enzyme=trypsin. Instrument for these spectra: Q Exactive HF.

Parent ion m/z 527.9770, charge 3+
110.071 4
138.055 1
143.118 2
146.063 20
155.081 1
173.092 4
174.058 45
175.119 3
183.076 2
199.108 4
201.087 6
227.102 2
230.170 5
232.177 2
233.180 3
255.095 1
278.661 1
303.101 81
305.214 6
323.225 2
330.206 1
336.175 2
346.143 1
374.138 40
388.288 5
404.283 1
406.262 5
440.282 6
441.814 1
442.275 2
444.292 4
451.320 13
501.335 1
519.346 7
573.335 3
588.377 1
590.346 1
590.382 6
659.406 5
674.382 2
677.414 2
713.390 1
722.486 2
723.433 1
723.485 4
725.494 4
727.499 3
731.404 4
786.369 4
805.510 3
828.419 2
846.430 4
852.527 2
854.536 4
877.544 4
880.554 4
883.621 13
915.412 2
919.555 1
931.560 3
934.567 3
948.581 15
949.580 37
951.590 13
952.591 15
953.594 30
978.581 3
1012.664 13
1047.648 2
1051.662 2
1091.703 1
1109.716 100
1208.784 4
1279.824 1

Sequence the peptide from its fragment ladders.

For precursor m/z 527.9770 and charge 3+: neutral mass 1580.909 Da.

y series, C-terminal residue first, counted from water plus a proton (19.018):
y1 451.320: +432.302 = K(+304.21)
y2 883.621: +432.301 = K(+304.21)
y3 1012.664: +129.043 = E
y4 1109.716: +97.052 = P
y5 1208.784: +99.068 = V
y6 1279.824: +71.040 = A
Remaining mass between the last y ion and MH+: 302.09 = a gap that this step does not resolve

b ions read from the N-terminal end; the starting point is a proton (1.007):
b1 174.058: +173.051 = M with the terminal +42.01
b2 303.101: +129.043 = E
b3 374.138: +71.037 = A

Matched to [+42.0106]-MEAVPEK[+304.2071]K[+304.2071], 1580.909 Da calc.

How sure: 99%
Peaks accounted for: a1 = 146.063 | internal-EA-CO = 173.092 | b1 = 174.058 | internal-EA-H2O = 183.076 | internal-PE-CO = 199.108 | internal-EA = 201.087 | internal-PE = 227.102 | b2 = 303.101 | whole tag = 305.214 | a3 = 346.143 | b3 = 374.138 | y1 = 451.320 | internal-PEK[+304.2071] = 659.406 | y2 = 883.621 | y3 = 1012.664 | y4-H2O = 1091.703 | y4 = 1109.716 | y5 = 1208.784 | y6 = 1279.824